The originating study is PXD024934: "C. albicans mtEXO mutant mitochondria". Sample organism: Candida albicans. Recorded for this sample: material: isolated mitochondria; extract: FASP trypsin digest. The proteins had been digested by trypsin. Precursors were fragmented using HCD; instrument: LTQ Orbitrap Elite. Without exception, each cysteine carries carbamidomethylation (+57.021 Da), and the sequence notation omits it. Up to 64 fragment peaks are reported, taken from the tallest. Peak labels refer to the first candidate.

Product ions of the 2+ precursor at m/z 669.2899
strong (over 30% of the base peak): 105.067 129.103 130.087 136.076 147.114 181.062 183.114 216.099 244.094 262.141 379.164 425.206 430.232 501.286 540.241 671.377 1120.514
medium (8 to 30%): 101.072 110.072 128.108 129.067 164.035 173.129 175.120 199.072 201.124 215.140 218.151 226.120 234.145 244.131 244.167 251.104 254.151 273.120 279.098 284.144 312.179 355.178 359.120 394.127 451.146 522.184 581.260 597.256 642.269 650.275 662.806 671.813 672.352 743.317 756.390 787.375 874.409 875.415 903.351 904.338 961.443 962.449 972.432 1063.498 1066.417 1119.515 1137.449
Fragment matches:
  175.120 y1
  642.269 y5
  743.317 y6
  903.351 y7
  1066.417 y8
  1137.449 y9
  201.124 b2
  183.114 b2-H2O
  254.151 b3-H2O
  173.129 a2
  244.167 a3
  136.076 imm(Y)
Interpretation: VTAYCTCGSYR, probability 0.99
Elemental formula: C55H84N16O19S2 | Precursor mass error: +8.4 ppm | Bond coverage: 6 of 10 | Protein: DUF155 domain-containing protein (CAALFM_C301190CA, A0A1D8PJ57) | Neutral mass: 1336.565 Da